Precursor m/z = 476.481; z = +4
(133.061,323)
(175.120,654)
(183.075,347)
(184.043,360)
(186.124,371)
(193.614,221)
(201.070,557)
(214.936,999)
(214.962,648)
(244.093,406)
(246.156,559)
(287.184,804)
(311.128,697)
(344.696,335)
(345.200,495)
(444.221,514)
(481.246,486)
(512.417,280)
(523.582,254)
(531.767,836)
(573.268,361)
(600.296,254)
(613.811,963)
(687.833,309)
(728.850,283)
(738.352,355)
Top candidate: GKDQTSSHTSADDKNRR
Match confidence: probable, 90%
Modifications: none | Calculated monoisotopic mass: 1901.8940 Da | Share of listed intensity explained: 35% | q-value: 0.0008
Assigned peaks: 175.120 = y1, 186.124 = b2, 287.184 = y4^2, 344.696 = y5^2, 481.246 = y8^2, 531.767 = y9^2, 573.268 = y15^3, 600.296 = y10^2, 728.850 = y13-H2O^2

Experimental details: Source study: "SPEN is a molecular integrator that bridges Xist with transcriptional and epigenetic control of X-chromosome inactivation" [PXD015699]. The origin of the sample is Mus musculus. The sample: material: nuclear extract; extract: GFP-trap immunoprecipitate. The proteins underwent trypsin digestion. For these measurements the instrument was Q Exactive HF-X and fragmentation was done by HCD.